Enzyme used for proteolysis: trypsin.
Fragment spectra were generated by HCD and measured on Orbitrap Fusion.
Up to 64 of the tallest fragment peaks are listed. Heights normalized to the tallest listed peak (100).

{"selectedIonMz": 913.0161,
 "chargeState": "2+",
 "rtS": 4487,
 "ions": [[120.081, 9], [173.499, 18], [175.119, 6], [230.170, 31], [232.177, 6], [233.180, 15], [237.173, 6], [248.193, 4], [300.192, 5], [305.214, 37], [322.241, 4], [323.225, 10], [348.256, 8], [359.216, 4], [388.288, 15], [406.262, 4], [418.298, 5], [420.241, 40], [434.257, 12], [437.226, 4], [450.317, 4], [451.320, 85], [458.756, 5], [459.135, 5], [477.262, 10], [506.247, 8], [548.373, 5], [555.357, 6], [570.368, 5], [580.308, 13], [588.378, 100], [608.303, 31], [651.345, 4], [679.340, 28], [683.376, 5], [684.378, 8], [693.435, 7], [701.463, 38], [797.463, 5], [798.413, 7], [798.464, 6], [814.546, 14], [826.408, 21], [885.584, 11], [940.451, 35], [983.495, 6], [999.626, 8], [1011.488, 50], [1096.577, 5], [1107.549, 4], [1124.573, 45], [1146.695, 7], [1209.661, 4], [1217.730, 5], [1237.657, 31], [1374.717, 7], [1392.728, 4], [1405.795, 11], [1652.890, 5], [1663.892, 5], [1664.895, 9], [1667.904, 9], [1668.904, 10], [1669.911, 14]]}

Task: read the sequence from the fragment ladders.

Given a precursor m/z of 913.0161 and a charge of 2+, the neutral mass equals 1824.018 Da.

y fragments, read from the C-terminus, starting with one water and one proton (19.018):
y1 451.320: +432.302 = K(+304.21)
y2 588.378: +137.058 = H
y3 701.463: +113.085 = L/I
y4 814.546: +113.083 = L/I
y5 885.584: +71.038 = A
y6 999.626: +114.042 = N
y7 1146.695: +147.069 = F
y8 1217.730: +71.035 = A
y10 1405.795: +188.065 = tentatively G + M, or S + T, order unknown
Beyond the last y ion, up to the whole peptide (MH+): 419.23 = D with the terminal +304.21

Start at 1.007 (a proton) and follow the b series from the N-terminus:
b1 420.241: +419.234 = D with the terminal +304.21
b2 477.262: +57.021 = G
b3 608.303: +131.041 = M
b4 679.340: +71.037 = A
b5 826.408: +147.068 = F
b6 940.451: +114.043 = N
b7 1011.488: +71.037 = A
b8 1124.573: +113.085 = L/I
b9 1237.657: +113.084 = L/I
b10 1374.717: +137.060 = H
End of the b ladder to MH+ - H2O: 432.30 = K(+304.21)

Peptide: (+304.21)-DGMAFNALIHK(+304.21) | calculated mass: 1824.021 Da. The mass differences alone cannot distinguish L from I.

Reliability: almost certain
Ions assigned: 451.320 y1+; 588.378 y2+; 701.463 y3+; 814.546 y4+; 885.584 y5+; 999.626 y6+; 1146.695 y7+; 1217.730 y8+; 1405.795 y10+; 420.241 b1+; 477.262 b2+; 608.303 b3+; 679.340 b4+; 826.408 b5+; 940.451 b6+; 1011.488 b7+; 1124.573 b8+; 1237.657 b9+; 1374.717 b10+; 570.368 y2-H2O+; 1107.549 b8-NH3+; 580.308 a3+; 651.345 a4+; 798.413 a5+; 983.495 a7+; 1096.577 a8+; 1209.661 a9+; 120.081 imm(F); 305.214 whole tag